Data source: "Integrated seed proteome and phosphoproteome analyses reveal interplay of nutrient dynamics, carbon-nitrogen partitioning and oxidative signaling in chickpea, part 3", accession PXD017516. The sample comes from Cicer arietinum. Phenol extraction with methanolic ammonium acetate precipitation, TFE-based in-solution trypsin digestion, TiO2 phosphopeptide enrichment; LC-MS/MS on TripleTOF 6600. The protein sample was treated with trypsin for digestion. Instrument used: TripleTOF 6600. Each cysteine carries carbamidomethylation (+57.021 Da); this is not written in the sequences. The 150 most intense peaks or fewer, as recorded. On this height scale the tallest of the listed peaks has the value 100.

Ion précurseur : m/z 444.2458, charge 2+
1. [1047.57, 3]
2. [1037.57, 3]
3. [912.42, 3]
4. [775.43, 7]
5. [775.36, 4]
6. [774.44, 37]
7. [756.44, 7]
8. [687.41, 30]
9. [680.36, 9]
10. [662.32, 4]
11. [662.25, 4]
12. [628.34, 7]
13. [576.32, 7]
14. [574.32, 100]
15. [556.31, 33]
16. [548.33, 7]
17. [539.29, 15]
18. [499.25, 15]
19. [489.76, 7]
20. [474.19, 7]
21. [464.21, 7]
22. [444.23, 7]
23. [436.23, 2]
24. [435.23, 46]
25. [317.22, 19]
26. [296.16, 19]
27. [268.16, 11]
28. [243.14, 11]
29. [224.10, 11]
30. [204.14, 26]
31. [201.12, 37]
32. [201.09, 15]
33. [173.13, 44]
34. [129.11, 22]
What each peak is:
y2 +GK: 204.14
y3 +I: 317.22
y5 +EQ: 574.32
y6 +I: 687.41
y7 +S: 774.44
b2 +(+42.01)-AS: 201.09
y5-H2O: 556.31
y7-H2O: 756.44
b3-H2O: 296.16
internal SI-CO: 173.13
internal SI: 201.12
internal IE: 243.14
Sequence: (+42.01)-ASIEQIGK, 99%
Modified residues: acetylation on the N-terminus
Elemental formula: C38H66N10O14
Calculated mass: 886.4760 Da
Intensity explained: 64%
Source protein: Anthocyanidin reductase ((2S)-flavan-3-ol-forming) isoform X1 (LOC101494604, A0A1S2YIE7)
Location: 2-9
Species: Cicer arietinum
Precursor neutral mass: 886.477 Da
Order not fixed by the main ion series: E4-Q5, G7-K8